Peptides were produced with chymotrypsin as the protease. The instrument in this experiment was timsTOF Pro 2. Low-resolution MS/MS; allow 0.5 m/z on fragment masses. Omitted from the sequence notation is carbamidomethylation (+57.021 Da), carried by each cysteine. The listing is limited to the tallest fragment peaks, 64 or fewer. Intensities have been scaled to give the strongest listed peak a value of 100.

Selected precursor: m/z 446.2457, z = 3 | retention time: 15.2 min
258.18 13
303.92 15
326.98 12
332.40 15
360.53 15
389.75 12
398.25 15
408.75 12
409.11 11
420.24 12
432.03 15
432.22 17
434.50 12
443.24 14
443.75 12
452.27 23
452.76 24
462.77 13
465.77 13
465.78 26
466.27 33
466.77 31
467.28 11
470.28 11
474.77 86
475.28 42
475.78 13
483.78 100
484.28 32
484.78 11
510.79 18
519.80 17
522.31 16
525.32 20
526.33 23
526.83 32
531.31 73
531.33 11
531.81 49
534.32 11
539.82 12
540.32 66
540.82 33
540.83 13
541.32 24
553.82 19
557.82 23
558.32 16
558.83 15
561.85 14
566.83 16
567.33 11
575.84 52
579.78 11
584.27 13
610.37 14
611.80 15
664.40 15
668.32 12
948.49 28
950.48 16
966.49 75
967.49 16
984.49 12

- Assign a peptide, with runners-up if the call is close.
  {"KAVDHINSTIAPA": "99%"}

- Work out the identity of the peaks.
  483.78 = b9++ | 474.77 = b9-H2O++ | 966.49 = b9 | 531.31 = b10-H2O++ | 540.32 = b10++ | 575.84 = b11++ | 519.80 = y10++ | 967.49 = b9 iso1 | 664.40 = b6 | 258.18 = y3 | 389.75 = b7++

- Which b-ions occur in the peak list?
  b6, b7, b9, b10 and b11.

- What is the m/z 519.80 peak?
  Ion: y10++. m/z: 519.80. Corresponds to the last 10 residues (DHINSTIAPA), charge 2+.